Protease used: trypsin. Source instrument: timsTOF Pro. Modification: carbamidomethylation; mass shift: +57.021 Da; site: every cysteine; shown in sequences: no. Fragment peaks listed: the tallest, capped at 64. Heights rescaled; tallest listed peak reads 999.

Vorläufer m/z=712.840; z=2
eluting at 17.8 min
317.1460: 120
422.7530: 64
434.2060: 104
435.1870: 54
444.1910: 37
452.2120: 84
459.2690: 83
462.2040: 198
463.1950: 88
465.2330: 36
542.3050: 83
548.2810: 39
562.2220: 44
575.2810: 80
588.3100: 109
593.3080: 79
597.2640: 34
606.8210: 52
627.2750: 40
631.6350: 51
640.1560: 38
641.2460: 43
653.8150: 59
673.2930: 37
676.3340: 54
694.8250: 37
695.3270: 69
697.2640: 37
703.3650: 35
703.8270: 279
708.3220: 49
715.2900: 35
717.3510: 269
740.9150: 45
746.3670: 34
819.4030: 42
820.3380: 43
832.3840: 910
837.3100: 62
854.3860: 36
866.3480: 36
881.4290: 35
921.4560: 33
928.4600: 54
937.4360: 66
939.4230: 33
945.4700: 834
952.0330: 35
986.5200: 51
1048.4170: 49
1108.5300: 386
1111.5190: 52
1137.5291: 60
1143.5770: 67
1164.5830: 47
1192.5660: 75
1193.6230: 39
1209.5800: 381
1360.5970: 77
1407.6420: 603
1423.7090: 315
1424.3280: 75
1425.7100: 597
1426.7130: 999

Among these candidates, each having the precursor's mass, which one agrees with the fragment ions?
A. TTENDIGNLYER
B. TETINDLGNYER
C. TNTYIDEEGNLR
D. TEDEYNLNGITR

C = TNTYIDEEGNLR. b and y ions matched to peaks: 0 for A, 0 for B, 9 for C and 0 for D.

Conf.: 0.99
Peaks accounted for: 317.1460 -> b(3), 459.2690 -> y(4), 462.2040 -> b(4)-H2O, 575.2810 -> b(5)-H2O, 588.3100 -> y(5), 703.8270 -> precursor-H2O++, 708.3220 -> b(6), 717.3510 -> y(6), 820.3380 -> b(7)-NH3, 832.3840 -> y(7), 945.4700 -> y(8), 1108.5300 -> y(9), 1209.5800 -> y(10)